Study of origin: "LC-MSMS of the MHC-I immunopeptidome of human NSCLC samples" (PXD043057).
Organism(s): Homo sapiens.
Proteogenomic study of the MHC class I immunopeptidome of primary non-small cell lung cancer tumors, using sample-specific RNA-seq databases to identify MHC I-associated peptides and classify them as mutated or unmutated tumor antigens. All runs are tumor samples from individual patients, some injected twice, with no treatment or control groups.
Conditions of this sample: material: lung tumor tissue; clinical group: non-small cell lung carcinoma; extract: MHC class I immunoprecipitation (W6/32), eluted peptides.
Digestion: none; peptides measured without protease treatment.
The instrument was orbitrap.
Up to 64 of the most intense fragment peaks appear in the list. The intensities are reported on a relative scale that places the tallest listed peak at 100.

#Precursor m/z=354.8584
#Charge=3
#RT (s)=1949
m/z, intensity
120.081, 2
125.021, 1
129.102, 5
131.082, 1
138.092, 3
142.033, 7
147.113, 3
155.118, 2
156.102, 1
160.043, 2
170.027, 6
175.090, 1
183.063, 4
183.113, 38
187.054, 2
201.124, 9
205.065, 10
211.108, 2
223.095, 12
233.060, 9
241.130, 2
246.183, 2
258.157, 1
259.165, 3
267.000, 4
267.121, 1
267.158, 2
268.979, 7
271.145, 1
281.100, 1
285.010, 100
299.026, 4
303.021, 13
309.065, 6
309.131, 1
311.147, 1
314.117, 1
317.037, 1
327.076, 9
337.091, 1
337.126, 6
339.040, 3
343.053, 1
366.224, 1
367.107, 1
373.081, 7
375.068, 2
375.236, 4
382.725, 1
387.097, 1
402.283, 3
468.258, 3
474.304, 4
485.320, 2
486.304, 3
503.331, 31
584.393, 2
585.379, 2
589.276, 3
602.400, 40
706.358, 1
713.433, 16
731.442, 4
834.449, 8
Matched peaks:
m/z 147.113: y1
m/z 246.183: y2
m/z 402.283: y3
m/z 503.331: y4
m/z 602.400: y5
m/z 731.442: y6
m/z 366.224: y6^2
m/z 834.449: y7
m/z 129.102: y1-H2O
m/z 485.320: y4-H2O
m/z 486.304: y4-NH3
m/z 584.393: y5-H2O
m/z 585.379: y5-NH3
m/z 713.433: y6-H2O
m/z 211.108: b2-H2O
m/z 314.117: b3-H2O
m/z 201.124: a2
Possible sequences:
  EVCEVTRVK (prob. 0.99)
PTMs: none
Formula: C44H79N13O15S
Share of listed intensity explained: 31%
Bonds covered: 7 of 8
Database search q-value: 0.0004
Taxon: Homo sapiens